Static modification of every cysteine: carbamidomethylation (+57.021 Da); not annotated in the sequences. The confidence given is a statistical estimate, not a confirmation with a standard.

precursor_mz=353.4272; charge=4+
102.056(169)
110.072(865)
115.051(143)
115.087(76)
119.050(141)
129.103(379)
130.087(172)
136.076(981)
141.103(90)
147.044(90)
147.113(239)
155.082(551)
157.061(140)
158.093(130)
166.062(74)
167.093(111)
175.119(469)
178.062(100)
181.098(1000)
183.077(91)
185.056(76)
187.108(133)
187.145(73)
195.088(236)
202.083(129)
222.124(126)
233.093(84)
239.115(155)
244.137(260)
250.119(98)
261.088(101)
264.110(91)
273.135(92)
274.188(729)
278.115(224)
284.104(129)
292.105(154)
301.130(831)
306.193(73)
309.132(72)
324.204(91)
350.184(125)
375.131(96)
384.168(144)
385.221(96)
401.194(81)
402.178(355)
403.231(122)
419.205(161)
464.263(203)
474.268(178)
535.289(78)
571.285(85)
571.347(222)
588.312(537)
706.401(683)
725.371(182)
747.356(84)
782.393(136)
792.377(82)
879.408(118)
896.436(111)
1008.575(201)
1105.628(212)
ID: YHTINGHNAEVR
Confidence: 0.99
Competing matches: none found
PTMs: none | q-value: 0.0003 | Source protein: Heterogeneous nuclear ribonucleoproteins A2/B1 (Hnrnpa2b1, O88569) | Residues the ladder does not order: Y1-H2
Peak assignments:
mz,ion
102.056,immonium E
110.072,immonium H
136.076,immonium Y
158.093,y1-NH3
167.093,internal GH-CO
175.119,y1
195.088,internal GH
239.115,internal HT
273.135,a2
274.188,y2
301.130,b2
309.132,internal NGH
384.168,b3-H2O
385.221,y3-H2O
402.178,b3
403.231,y3
474.268,y4
571.285,y5-NH3
588.312,y5
725.371,y6
782.393,y7
879.408,y8-NH3
896.436,y8

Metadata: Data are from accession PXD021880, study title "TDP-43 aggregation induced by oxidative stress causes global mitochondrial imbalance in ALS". Organism(s): Mus musculus. Proteins were digested with trypsin. Data acquired on Q Exactive HF. Fragment peaks have been charge-reduced to 1+ wherever their charge could be determined.